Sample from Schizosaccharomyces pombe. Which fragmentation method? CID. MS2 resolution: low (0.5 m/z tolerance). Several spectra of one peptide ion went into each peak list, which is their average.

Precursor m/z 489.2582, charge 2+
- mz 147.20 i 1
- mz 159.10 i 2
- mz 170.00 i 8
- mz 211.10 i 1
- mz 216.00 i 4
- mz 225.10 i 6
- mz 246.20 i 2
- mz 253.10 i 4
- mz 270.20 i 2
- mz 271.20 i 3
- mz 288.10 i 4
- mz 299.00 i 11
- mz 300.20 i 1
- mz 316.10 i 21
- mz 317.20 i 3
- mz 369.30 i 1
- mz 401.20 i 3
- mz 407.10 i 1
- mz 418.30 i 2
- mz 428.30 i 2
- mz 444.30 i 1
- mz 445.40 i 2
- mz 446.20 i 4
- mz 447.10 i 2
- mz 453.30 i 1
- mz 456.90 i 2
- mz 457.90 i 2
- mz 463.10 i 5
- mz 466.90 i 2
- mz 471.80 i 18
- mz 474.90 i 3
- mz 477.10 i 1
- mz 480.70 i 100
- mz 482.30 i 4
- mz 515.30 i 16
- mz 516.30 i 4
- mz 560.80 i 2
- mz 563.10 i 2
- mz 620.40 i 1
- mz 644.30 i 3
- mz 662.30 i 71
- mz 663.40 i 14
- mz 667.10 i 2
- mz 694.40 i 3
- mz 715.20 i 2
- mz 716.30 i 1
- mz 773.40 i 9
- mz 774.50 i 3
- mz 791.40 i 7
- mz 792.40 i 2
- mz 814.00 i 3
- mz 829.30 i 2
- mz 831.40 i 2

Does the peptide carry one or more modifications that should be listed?
No reportable modification.

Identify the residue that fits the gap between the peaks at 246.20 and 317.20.
Difference 71.00, in line with alanine (A) (residue mass 71.04).

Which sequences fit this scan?
WEFPTAVK - 0.99

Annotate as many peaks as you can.
246.20 is y2+, 288.10 is a2+, 299.00 is b2-NH3+ or y3-H2O+, 316.10 is b2+, 317.20 is y3+, 401.20 is y4-NH3+, 418.30 is y4+, 463.10 is b3+, 480.70 is prec-H2O++, 515.30 is y5+, 516.30 is y5+ M+1, 662.30 is y6+, 663.40 is y6+ M+1, 773.40 is y7-H2O+, 774.50 is y7-H2O+ M+1, 791.40 is y7+, 792.40 is y7+ M+1, 831.40 is b7+

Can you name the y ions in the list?
y2, y3, y4, y5, y6 and y7.